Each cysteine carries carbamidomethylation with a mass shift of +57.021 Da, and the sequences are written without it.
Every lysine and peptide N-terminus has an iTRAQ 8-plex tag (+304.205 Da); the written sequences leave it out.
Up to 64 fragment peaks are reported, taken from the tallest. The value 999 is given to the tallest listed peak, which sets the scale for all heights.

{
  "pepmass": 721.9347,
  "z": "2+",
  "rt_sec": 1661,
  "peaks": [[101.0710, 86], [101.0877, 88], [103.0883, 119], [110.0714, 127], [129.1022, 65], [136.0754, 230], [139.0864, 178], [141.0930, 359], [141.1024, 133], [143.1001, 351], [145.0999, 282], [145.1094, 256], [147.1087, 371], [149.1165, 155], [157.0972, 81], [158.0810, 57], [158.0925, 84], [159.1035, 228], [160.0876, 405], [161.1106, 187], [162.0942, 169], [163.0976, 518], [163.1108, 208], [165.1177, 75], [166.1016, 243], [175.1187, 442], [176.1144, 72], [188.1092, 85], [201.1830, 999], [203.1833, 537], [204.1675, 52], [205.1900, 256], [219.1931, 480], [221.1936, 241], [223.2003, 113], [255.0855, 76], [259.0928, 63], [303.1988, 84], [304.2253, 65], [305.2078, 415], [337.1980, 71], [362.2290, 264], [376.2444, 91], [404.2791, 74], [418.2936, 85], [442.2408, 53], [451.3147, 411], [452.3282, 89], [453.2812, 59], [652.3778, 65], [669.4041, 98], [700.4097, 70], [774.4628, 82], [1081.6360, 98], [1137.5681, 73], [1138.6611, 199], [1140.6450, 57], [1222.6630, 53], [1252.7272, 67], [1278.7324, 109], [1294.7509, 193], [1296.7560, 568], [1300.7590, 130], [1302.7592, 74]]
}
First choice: GPLTTPIGGGIR, probability 0.90
Mods: only the fixed ones
Formula: C57[13C]7H111N18[15N]O18
Error: -0.8 ppm
Share of listed intensity explained: 8%
Protein match: Isocitrate dehydrogenase [NADP] (icd, B0JL76)
Protein positions: 104-115
Taxon: Microcystis aeruginosa
Peak labels: y1-NH3 158.0925, y1 175.1187, y5-NH3 442.2408, y7-NH3 652.3778, y7 669.4041, b5 774.4628, y11 1081.6360

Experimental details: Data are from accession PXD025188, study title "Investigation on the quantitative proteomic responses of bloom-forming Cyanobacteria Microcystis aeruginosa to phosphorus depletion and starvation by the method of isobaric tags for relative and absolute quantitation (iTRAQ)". The specimen is from Microcystis aeruginosa. Sample conditions: strain: FACHB-905; material: cells; medium: BG-11 with varied phosphorus; time: 7 days; mixed conditions: phosphorus 5.4 mg/L (2 replicates), 0.054 mg/L (3 replicates), 0 mg/L (3 replicates); fraction: SCX fraction 9. Proteolysis: trypsin. Mass spectrometer: Q Exactive HF. Fragmentation method: HCD.